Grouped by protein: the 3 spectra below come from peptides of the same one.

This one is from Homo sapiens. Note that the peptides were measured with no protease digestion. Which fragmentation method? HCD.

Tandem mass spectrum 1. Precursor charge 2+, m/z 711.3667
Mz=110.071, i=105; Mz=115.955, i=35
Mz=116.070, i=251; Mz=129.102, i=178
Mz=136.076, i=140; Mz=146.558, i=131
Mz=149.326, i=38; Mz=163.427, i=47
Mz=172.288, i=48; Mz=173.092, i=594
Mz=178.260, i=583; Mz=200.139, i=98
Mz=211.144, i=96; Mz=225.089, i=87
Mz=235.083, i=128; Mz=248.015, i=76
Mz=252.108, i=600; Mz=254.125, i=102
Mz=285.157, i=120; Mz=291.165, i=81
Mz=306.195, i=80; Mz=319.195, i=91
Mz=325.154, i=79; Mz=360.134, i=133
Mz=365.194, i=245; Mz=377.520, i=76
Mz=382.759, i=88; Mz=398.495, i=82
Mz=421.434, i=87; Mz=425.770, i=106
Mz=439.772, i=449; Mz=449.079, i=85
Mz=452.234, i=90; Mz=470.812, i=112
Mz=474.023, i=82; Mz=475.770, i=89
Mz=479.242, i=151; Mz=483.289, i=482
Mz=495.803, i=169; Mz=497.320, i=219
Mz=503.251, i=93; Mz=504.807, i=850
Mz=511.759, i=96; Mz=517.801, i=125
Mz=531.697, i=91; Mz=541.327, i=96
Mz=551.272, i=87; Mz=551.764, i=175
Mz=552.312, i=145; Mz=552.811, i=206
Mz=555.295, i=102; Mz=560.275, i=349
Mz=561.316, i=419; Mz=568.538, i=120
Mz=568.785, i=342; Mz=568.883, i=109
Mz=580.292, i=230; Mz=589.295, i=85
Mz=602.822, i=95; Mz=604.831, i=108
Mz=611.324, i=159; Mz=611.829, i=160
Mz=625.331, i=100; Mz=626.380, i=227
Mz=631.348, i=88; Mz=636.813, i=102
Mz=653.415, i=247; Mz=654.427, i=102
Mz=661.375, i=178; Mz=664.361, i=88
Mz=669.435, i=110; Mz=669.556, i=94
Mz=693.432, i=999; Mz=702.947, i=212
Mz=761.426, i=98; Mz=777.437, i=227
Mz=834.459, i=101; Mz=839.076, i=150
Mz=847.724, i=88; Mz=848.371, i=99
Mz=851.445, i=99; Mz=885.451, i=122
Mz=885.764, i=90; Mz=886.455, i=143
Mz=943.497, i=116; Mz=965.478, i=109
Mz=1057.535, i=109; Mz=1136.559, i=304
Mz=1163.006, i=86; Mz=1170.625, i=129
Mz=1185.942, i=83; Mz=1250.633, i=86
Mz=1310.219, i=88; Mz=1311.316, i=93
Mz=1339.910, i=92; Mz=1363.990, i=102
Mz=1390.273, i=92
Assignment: NHLNKGIGMGNIGP
Reliability: 99%
Peak assignments:
mz,ion
116.070,y1
173.092,y2
943.497,y10
1057.535,y11
1170.625,y12
252.108,b2
365.194,b3
479.242,b4
664.361,b6
777.437,b7
834.459,b8
511.759,b10^2
1136.559,b11
568.785,b11^2
625.331,b12^2
235.083,b2-NH3
503.251,b10-NH3^2
560.275,b11-NH3^2
285.157,internal-GNI
360.134,internal-GMGN
110.071,imm H

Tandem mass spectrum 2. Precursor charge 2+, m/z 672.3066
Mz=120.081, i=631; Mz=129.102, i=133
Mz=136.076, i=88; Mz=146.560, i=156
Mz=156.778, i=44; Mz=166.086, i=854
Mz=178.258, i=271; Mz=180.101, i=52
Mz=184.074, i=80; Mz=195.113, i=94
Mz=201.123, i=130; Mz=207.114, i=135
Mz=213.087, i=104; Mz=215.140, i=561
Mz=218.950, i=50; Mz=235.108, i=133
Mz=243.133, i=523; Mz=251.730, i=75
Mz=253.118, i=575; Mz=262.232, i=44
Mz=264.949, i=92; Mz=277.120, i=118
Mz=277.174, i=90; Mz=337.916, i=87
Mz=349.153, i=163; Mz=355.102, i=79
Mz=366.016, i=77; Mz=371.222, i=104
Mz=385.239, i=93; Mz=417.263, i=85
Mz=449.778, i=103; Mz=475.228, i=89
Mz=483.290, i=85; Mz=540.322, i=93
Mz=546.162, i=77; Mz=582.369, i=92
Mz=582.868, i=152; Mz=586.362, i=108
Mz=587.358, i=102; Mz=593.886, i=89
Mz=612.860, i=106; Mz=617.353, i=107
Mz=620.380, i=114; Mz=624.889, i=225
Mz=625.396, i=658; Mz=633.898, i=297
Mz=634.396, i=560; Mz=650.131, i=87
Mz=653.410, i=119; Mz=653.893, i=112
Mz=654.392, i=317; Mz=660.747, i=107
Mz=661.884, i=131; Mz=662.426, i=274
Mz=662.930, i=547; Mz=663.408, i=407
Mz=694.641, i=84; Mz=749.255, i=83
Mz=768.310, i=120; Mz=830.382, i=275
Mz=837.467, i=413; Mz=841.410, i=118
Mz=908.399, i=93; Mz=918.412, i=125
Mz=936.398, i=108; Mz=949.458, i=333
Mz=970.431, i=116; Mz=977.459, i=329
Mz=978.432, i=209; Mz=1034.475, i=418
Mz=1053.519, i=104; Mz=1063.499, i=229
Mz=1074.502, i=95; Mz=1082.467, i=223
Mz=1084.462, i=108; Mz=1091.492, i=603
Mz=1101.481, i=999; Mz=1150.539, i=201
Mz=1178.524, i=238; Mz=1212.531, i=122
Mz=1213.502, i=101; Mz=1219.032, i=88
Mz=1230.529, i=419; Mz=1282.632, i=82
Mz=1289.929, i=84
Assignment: IEMERGNFGGSF
Reliability: 99%
Peak assignments:
mz,ion
166.086,y1
253.118,y2
970.431,y9
1101.481,y10
1230.529,y11
243.133,b2
830.382,b7
977.459,b8
1034.475,b9
1091.492,b10
1178.524,b11
235.108,y2-H2O
349.153,y4-H2O
1084.462,y10-NH3
1213.502,y11-NH3
215.140,a2
949.458,a8
1063.499,a10
1150.539,a11
120.081,imm F

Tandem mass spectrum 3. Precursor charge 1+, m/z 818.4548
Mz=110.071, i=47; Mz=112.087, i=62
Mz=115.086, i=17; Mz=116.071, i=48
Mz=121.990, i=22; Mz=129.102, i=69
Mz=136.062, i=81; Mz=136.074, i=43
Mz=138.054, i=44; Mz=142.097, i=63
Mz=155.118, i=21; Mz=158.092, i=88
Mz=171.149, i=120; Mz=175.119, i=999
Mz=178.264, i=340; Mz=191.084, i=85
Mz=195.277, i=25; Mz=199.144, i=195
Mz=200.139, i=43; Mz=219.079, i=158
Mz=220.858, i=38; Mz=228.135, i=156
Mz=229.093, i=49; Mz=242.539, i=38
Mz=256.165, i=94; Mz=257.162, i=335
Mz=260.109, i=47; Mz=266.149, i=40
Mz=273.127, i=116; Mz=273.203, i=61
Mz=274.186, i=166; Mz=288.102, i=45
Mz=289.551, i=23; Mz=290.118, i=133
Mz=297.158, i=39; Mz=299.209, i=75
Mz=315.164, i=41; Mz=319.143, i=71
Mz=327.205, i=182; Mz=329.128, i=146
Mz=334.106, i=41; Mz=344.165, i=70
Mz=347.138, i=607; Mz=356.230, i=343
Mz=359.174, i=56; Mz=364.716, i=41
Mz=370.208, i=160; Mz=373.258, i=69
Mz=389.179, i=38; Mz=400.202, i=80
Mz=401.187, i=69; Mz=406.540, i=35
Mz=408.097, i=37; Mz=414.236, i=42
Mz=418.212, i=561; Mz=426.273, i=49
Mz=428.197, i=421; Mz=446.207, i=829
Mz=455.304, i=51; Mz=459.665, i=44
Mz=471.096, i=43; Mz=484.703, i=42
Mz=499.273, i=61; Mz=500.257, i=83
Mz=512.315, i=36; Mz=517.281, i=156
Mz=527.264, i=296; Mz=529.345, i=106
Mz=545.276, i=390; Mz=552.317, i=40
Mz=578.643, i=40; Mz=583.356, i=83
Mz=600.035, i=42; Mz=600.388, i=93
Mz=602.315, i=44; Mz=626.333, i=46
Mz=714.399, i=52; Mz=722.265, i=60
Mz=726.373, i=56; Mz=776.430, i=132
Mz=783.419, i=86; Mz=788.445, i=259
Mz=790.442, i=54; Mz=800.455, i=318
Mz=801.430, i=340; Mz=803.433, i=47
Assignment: SMAGVVVR
Reliability: 99%
Peak assignments:
mz,ion
175.119,y1
274.186,y2
373.258,y3
529.345,y5
600.388,y6
219.079,b2
290.118,b3
347.138,b4
446.207,b5
545.276,b6
455.304,y4-NH3
512.315,y5-NH3
583.356,y6-NH3
714.399,y7-NH3
329.128,b4-H2O
428.197,b5-H2O
527.264,b6-H2O
626.333,b7-H2O
191.084,a2
319.143,a4
418.212,a5
517.281,a6
800.455,precursor-H2O
801.430,precursor-NH3
171.149,internal-VV-CO
199.144,internal-VV
228.135,internal-AGV
256.165,internal-GVV
260.109,internal-MAG
327.205,internal-AGVV
359.174,internal-MAGV
112.087,imm R-NH3

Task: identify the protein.
Heterogeneous nuclear ribonucleoprotein M (HNRNPM, P52272).

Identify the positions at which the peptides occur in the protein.
SMAGVVVR (225-232), NHLNKGIGMGNIGP (318-331), IEMERGNFGGSF (623-634).

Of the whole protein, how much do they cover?
34 of its 730 residues (5%).